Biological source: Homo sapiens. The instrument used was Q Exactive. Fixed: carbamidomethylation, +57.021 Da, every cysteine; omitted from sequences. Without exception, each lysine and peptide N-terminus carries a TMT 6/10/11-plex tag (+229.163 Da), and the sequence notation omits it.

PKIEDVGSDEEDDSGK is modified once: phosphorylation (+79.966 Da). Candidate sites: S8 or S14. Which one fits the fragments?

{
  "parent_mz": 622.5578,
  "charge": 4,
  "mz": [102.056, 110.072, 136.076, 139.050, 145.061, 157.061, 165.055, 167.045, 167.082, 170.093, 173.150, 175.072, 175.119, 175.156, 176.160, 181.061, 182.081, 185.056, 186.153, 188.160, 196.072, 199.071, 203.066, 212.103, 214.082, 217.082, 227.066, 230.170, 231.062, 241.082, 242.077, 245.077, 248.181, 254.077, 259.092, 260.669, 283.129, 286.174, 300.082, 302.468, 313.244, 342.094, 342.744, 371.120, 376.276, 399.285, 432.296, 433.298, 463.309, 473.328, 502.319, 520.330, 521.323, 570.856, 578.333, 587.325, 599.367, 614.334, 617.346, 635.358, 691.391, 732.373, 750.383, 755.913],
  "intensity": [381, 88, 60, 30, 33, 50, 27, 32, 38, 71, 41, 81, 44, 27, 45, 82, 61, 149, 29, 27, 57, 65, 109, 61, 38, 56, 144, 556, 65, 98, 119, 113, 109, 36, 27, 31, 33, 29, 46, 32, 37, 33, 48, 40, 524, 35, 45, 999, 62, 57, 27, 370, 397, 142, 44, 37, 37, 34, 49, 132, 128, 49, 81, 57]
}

Site assignment: S8 (PKIEDVGS(ph)DEEDDSGK). Fits S8, not S14: y3+ at 520.330, y4+ at 635.358 and y5+ at 750.383.

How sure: 0.99
Assignments: 102.056 [imm. E], 145.061 [int. SG], 175.072 [int. DS-CO], 185.056 [int. DS-H2O], 203.066 [int. DS], 217.082 [int. ED-CO], 227.066 [int. ED-H2O], 230.170 [whole tag], 231.062 [int. DD], 241.082 [int. EE-H2O], 245.077 [int. ED], 259.092 [int. EE], 260.669 [y3++], 342.744 [b2++], 376.276 [y1+], 399.285 [b3++], 433.298 [y2+], 502.319 [y3-H2O+], 520.330 [y3+], 521.323 [b5++], 570.856 [b6++], 599.367 [b7++], 617.346 [y4-H2O+], 635.358 [y4+], 691.391 [b9-H3PO4++], 732.373 [y5-H2O+], 750.383 [y5+], 755.913 [b10-H3PO4++]